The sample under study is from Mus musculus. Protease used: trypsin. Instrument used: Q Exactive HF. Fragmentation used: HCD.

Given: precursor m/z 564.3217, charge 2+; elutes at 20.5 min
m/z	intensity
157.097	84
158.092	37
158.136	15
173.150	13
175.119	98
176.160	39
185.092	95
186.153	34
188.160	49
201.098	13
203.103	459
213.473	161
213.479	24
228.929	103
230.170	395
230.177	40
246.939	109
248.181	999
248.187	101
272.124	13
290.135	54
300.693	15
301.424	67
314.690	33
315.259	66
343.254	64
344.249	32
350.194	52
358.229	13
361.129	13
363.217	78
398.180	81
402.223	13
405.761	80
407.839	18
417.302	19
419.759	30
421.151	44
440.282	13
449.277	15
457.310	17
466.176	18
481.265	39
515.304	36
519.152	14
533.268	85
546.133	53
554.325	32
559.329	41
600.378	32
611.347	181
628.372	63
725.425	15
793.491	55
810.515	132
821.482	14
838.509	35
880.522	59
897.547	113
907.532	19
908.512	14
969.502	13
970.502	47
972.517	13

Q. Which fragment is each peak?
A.
mz,ion
203.103,y(2) +PS
290.135,y(3) +S
457.310,b(2) +[+229.1629]-RA
628.372,b(4) +NG
314.690,b(4)++
725.425,b(5) +P
363.217,b(5)++
838.509,b(6) +L
419.759,b(6)++
185.092,y(2)-H2O
272.124,y(3)-H2O
440.282,b(2)-NH3
554.325,b(3)-NH3
611.347,b(4)-NH3
821.482,b(6)-NH3
907.532,b(7)-H2O
908.512,b(7)-NH3
600.378,a(4)
810.515,a(6)
230.170,intact tag

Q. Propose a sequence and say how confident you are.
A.
  [+229.1629]-RANGPLSPS | very high

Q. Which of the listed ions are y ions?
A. y2 and y3.

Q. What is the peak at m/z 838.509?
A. The annotation at m/z 838.509 is b(6), which stands for the first 6 residues (RANGPL), charge 1+.